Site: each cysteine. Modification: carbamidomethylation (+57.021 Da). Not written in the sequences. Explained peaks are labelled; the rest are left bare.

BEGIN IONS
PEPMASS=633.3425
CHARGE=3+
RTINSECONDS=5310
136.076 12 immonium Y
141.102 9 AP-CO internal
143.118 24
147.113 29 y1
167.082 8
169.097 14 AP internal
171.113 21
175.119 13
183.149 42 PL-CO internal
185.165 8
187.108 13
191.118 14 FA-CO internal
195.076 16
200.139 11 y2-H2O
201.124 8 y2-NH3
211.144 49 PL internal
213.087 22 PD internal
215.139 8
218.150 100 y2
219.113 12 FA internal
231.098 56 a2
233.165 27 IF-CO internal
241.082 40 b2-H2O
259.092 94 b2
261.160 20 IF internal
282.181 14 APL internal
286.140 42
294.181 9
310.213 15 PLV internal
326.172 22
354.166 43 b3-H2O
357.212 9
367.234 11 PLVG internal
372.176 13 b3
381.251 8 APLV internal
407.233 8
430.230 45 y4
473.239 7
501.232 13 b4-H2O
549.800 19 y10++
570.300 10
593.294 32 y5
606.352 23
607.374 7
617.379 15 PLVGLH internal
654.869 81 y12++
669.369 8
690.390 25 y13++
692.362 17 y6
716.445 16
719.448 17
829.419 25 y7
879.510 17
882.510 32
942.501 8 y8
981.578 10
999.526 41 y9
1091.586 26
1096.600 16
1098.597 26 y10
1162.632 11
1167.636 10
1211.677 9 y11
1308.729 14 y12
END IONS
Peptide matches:
1) EEIFAPLVGLHVYPDAK	0.99
Modified residues: none
Calculated monoisotopic mass: 1896.9985 Da
Matched intensity: 72%
Cleavages seen: 14 of 16
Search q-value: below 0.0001
Protein match: L-glutamate gamma-semialdehyde dehydrogenase (pruA, Q1CZZ5)
Protein's organism: Myxococcus xanthus
Likely also present: VADVYLAQLFK, charge 2, m/z 633.86; its peaks: 171.113 = b2, 286.140 = b3, 294.181 = y2, 719.448 = y6, 882.510 = y7, 981.578 = y8, 1096.600 = y9, 1167.636 = y10

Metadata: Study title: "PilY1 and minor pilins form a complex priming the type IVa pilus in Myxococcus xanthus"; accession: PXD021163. Organism: Myxococcus xanthus DK 1622. Experimental condition: strain: DK1622 derivative. The protease used was trypsin. The experiment used Q Exactive as its mass spectrometer.